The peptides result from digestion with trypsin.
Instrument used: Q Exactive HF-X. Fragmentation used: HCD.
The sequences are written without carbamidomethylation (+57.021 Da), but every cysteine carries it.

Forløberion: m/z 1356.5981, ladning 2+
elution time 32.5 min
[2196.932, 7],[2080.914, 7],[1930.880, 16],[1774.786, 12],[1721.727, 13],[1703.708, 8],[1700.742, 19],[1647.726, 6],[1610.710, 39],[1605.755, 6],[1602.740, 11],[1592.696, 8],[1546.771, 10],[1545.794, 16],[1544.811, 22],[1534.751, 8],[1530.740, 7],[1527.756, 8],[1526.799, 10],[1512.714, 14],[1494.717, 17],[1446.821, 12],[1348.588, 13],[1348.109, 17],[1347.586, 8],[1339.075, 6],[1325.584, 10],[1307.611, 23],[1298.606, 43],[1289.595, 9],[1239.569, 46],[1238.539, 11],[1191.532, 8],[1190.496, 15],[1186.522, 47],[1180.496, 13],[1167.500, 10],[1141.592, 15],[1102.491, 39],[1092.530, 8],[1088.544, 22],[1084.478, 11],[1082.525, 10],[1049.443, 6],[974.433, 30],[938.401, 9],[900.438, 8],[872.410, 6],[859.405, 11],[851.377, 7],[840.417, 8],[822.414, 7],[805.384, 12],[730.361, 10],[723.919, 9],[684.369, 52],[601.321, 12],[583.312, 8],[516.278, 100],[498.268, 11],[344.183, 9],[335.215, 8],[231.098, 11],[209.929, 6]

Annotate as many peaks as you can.
516.278 y5, 684.369 y7, 851.377 y8, 938.401 y9, 1167.500 y11, 1238.539 y12, 1325.584 y13, 1610.710 y16, 231.098 b2, 344.183 b3, 601.321 b5, 730.361 b6, 859.405 b7, 974.433 b8, 1102.491 b9, 1774.786 b16, 2196.932 b20, 498.268 y5-H2O, 840.417 y9-H3PO4, 1049.443 y10-NH3, 1512.714 y16-H3PO4, 1592.696 y16-H2O, 1721.727 y17-NH3, 583.312 b5-H2O, 1084.478 b9-H2O, 1307.611 p-H3PO4^2+, 1347.586 p-H2O^2+

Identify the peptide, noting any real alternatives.
TEIKEEEDQPSTSATQSS[+79.9663]PAPGQSK (95%)

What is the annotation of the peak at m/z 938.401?
m/z 938.401, ion y9, the last 9 residues (SSPAPGQSK), charge 1+.

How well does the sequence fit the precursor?
Compared with the calculated m/z (1356.5978), the error amounts to +0.2 ppm.

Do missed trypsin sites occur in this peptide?
The peptide has 1, after K4.

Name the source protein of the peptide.
Histone acetyltransferase p300 (EP300, Q09472), residues 1021 to 1045.